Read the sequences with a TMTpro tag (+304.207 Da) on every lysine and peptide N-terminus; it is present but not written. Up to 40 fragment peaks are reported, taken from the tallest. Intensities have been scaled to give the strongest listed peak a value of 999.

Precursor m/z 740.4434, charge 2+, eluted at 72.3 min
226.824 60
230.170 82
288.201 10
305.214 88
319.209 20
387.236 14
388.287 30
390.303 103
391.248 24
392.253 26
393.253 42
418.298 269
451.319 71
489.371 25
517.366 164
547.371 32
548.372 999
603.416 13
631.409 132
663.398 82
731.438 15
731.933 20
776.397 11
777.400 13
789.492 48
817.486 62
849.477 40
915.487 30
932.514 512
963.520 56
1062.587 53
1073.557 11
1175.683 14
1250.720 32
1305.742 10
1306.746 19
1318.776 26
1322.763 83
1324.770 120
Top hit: LVNWDPK
How sure: confident, 99%
Chemical formula: C57[13C]14H112N12[15N]4O17 | Precursor error: -1.3 ppm | Intensity explained: 80% | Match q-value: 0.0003
Fragment annotation: 305.21 whole tag | 390.30 a1 | 418.30 b1 | 451.32 y1 | 489.37 a2 | 517.37 b2 | 548.37 y2 | 603.42 a3 | 631.41 b3 | 663.40 y3 | 731.44 p-18^2 | 731.93 p-17^2 | 789.49 a4 | 817.49 b4 | 849.48 y4 | 915.49 b5-17 | 932.51 b5 | 963.52 y5 | 1062.59 y6

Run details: The proteins were cleaved with trypsin. The instrument was Orbitrap Fusion Lumos.